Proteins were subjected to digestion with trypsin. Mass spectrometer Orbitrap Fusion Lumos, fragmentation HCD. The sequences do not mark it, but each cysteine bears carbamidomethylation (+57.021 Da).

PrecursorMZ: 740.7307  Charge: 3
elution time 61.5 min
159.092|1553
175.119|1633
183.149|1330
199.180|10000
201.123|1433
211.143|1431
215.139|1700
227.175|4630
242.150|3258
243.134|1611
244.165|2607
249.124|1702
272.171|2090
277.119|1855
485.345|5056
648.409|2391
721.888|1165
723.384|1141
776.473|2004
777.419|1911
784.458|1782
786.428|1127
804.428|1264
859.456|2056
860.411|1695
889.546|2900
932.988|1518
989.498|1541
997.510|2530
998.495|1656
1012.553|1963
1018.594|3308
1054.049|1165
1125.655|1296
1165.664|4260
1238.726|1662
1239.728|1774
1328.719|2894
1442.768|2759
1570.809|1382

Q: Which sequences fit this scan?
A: LLEFFQNYFEIQYPLKK, almost certain, 99%

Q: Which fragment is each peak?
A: int(PL-CO) = 183.149, a2 = 199.180, int(PL) = 211.143, int(LE-CO) = 215.139, b2 = 227.175, int(IQ) = 242.150, int(LE) = 243.134, int(EF-CO) = 249.124, int(EF) = 277.119, y4 = 485.345, y5 = 648.409, y11++ = 721.888, y6 = 776.473, y13++ = 859.456, y7 = 889.546, y14++ = 932.988, y15++ = 997.510, y8 = 1018.594, y16++ = 1054.049, y9 = 1165.664, y10 = 1328.719, y11 = 1442.768

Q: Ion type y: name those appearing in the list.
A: y4, y5, y6, y7, y8, y9, y10, y11, y13, y14, y15 and y16.